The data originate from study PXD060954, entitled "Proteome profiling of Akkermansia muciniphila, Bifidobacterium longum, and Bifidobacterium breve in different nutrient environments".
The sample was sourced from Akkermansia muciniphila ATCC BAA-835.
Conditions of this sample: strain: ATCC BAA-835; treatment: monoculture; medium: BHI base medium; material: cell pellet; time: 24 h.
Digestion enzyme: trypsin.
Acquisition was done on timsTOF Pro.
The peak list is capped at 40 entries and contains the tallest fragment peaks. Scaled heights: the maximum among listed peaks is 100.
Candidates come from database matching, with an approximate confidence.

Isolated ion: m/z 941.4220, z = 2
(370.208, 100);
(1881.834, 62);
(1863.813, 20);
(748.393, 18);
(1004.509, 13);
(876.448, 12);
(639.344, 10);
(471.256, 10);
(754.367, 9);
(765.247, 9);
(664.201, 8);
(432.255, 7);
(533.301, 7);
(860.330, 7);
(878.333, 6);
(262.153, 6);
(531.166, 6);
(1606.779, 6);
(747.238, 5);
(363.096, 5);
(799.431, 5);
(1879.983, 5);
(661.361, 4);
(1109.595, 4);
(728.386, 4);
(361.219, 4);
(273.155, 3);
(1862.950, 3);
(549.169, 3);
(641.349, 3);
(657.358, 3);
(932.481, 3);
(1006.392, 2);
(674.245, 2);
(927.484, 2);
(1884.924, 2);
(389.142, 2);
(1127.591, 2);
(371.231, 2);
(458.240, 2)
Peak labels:
y2 +SR 262.153
y3 +V 361.219
y4 +A 432.255
y5 +T 533.301
y6 +Q 661.361
y7 +S 748.393
y8 +Q 876.448
y9 +Q 1004.509
y14 1606.779
b3 +DC(cam)S 363.096
b4 +W 549.169
b5 +D 664.201
b6 +T 765.247
b7 +I 878.333
b8 +Q 1006.392
b4-H2O 531.166
b6-H2O 747.238
prec 1881.834
int IQQ 370.208
int SWD 389.142
int TIQQ 471.256
Hits: {"DC(cam)SWDTIQQSQTAVSR": "99%"}
Monoisotopic mass: 1880.8323 Da; Error: -1.5 ppm; Cleavages seen: 13 of 15; Protein: histidine kinase (Amuc_0311, B2UMU7); Location: 85-100; Precursor neutral mass: 1880.829 Da